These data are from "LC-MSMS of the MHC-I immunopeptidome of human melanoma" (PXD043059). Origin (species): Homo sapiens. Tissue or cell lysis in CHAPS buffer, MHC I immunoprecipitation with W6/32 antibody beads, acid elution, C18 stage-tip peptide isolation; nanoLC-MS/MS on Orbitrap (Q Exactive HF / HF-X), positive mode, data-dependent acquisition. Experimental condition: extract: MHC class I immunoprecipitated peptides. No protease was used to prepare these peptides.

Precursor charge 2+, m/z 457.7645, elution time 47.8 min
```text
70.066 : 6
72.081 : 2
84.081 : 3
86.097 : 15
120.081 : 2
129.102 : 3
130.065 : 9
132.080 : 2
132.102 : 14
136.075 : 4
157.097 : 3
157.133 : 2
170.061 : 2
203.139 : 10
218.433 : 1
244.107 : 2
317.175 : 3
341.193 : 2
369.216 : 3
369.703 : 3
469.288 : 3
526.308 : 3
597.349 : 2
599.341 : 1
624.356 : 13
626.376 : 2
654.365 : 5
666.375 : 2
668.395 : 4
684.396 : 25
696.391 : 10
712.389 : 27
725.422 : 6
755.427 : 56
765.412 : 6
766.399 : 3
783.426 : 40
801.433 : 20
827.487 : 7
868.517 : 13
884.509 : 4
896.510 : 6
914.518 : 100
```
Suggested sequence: SPRKGWAL, very strong, 99%
Elemental formula: C42H67N13O10
Calculated monoisotopic mass: 913.5134 Da
Matched intensity: 74%
Backbone bonds with an ion: 6 of 7
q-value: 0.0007
Precursor neutral mass: 913.514 Da
Ions assigned: 70.066 is imm(P), 84.081 is imm(K-17), 86.097 is imm(L/I), 132.102 is y1, 157.097 is a2, 203.139 is y2, 341.193 is b3, 469.288 is b4, 526.308 is b5, 684.396 is a6, 696.391 is int(PRKGWA), 712.389 is b6, 755.427 is a7, 765.412 is b7-18, 766.399 is b7-17, 783.426 is b7, 827.487 is y7, 914.518 is precursor